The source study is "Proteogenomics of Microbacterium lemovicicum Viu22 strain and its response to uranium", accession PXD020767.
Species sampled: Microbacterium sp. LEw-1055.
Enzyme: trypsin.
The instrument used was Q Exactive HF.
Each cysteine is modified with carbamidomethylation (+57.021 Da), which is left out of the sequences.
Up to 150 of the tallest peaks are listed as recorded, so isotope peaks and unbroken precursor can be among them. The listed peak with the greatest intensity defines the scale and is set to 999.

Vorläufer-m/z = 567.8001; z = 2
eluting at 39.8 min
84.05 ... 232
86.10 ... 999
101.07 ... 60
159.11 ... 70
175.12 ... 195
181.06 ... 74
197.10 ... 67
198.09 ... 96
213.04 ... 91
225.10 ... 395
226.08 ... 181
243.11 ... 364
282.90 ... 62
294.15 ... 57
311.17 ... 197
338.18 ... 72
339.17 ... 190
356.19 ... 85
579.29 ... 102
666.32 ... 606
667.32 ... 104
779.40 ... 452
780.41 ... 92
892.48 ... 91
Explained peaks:
m/z 175.12: y(1)
m/z 338.18: y(2)
m/z 579.29: y(5)
m/z 666.32: y(6)
m/z 779.40: y(7)
m/z 892.48: y(8)
m/z 243.11: b(2)
m/z 356.19: b(3)
m/z 225.10: b(2)-18
m/z 226.08: b(2)-17
m/z 339.17: b(3)-17
m/z 101.07: a(1)
m/z 84.05: imm Q-17
m/z 86.10: imm L/I
m/z 667.32: y(6) M+1
m/z 780.41: y(7) M+1
Candidate sequences:
1. QNIISSGPYR | secure, 99%
Mods: none; Precursor mass error: +2.4 ppm; Share of listed intensity explained: 86%; Bond coverage: 6 of 9; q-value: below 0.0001